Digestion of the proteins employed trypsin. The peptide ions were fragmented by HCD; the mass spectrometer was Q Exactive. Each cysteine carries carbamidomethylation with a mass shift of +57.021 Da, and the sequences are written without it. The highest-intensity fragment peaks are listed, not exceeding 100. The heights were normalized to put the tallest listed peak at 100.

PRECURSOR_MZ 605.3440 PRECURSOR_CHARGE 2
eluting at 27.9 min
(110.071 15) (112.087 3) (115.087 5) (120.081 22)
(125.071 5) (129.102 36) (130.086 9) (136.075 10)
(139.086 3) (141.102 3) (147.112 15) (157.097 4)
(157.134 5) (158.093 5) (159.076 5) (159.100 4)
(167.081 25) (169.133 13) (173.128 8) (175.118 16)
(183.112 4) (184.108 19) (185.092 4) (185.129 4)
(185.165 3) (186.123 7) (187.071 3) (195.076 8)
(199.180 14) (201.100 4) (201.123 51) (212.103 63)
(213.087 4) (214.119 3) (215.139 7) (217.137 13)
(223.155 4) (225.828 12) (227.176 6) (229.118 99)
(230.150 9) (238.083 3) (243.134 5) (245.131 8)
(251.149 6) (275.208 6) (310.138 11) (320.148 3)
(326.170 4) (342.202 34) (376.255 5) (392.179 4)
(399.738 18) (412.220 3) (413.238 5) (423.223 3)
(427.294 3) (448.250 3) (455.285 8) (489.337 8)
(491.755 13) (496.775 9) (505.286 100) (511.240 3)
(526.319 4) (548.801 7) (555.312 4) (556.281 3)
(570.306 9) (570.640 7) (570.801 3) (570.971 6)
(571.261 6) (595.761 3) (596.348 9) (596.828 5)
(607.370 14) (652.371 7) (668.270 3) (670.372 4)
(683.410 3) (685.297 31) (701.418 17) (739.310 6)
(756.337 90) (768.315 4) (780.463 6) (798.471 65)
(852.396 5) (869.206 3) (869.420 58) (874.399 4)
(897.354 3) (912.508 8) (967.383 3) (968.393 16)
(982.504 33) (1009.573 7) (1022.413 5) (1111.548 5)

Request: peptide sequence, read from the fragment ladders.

Since the precursor at m/z 605.3440 has charge 2+, its neutral mass is 1208.673 Da.

Starting from water plus a proton (19.018), the y series reads from the C-terminus:
y1 147.112: +128.094 = K
y2 275.208: +128.096 = K
y3 376.255: +101.047 = T
y4 489.337: +113.082 = L/I
y6 701.418: +212.081 = a gap (could be D + P, in either order)
y7 798.471: +97.053 = P
y8 912.508: +114.037 = N
y9 1009.573: +97.065 = P
MH+ minus the last y ion: 200.11 = a gap (could be L/I + S, or T + V, in either order)

b series (read from the N-terminus; start 1.007, a proton):
b2 201.123: +200.116 = a gap (could be L/I + S, or T + V, in either order)
b4 412.220: +211.097 = a gap (could be N + P, in either order)

These steps get as far as <gap 200.116>PNP<gap 212.081>LTKK, leaving the gaps open. Read L as L or I.

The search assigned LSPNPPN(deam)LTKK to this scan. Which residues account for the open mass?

Gap 200.116 -> LS (200.116)
Gap 212.081 -> PN(deam) (212.080)
Peptide mass: 1208.676 Da (calculated).

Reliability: confident, 98%
Peak assignments:
y1-H2O 129.102
y1-NH3 130.086
y1 147.112
a2 173.128
b2-H2O 183.112
b2 201.123
y2 275.208
internal PPN(deam) 310.138
internal PN(deam)L 326.170
y3 376.255
y7(2+) 399.738
b4 412.220
internal PPN(deam)L 423.223
y8-NH3(2+) 448.250
y4 489.337
y9-NH3(2+) 496.775
y9(2+) 505.286
y10(2+) 548.801
internal PN(deam)LTK 555.312
prec-NH3(2+) 596.828
y6-H2O 683.410
y6 701.418
y7-H2O 780.463
y7 798.471
y8 912.508
y9 1009.573